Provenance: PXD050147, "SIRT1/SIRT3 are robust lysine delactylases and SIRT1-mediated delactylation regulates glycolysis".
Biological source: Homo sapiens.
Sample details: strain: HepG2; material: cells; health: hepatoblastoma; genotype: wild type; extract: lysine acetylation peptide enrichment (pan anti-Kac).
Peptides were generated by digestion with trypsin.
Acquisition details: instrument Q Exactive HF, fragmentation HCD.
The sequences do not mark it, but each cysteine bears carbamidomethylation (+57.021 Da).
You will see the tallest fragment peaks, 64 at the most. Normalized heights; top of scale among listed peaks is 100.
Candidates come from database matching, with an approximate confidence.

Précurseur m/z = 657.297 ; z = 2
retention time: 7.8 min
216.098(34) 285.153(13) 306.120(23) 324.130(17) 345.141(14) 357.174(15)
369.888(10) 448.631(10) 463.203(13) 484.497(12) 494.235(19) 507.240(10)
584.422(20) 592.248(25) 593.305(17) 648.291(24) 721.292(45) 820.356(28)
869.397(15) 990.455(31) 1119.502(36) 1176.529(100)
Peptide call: HGEK(+42.01)VEECQR
Certainty: secure
Share of listed intensity explained: 74% | Species: Homo sapiens | Residues whose order the peaks leave open: C8-R10
Peak identities: 306.120 [b3-H2O+], 324.130 [b3+], 357.174 [internal GEK(+42.01)], 463.203 [y3+], 494.235 [b4+], 592.248 [y4+], 593.305 [b5+], 648.291 [precursor-H2O++], 721.292 [y5+], 820.356 [y6+], 990.455 [y7+], 1119.502 [y8+], 1176.529 [y9+]